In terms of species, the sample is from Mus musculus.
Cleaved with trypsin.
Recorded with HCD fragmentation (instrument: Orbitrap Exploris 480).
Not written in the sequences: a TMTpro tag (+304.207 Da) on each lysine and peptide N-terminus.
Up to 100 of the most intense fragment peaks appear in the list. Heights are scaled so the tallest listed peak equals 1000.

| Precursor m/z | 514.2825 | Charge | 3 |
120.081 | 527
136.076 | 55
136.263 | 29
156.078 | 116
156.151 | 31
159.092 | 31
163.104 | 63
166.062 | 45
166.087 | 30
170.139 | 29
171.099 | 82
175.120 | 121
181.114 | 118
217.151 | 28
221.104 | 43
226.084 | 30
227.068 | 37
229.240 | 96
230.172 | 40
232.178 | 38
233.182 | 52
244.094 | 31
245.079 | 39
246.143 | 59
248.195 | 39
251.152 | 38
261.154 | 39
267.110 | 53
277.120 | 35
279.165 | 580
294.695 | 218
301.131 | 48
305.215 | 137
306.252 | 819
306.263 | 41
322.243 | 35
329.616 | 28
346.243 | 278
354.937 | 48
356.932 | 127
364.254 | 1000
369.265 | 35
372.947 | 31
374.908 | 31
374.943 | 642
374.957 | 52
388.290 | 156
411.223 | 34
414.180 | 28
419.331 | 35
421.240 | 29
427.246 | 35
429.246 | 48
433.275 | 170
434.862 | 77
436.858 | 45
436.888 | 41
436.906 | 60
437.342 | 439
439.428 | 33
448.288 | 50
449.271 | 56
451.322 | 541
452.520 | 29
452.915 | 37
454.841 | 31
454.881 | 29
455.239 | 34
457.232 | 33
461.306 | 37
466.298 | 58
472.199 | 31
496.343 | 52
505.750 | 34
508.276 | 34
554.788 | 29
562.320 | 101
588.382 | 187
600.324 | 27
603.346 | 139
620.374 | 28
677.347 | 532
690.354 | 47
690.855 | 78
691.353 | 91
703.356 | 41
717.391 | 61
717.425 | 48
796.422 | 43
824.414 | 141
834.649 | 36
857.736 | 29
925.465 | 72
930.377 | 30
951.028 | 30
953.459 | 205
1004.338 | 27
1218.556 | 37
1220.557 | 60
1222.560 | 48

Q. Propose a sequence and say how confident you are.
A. QEDFEHK (prob. 99%)

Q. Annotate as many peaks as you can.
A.
451.322  y1
588.382  y2
294.695  y2(2+)
717.425  y3
554.788  y6(2+)
433.275  b1
562.320  b2
677.347  b3
824.414  b4
953.459  b5
796.422  a4
925.465  a5
508.276  p-H2O(3+)
414.180  internal FEH
120.081  imm F
305.215  whole tag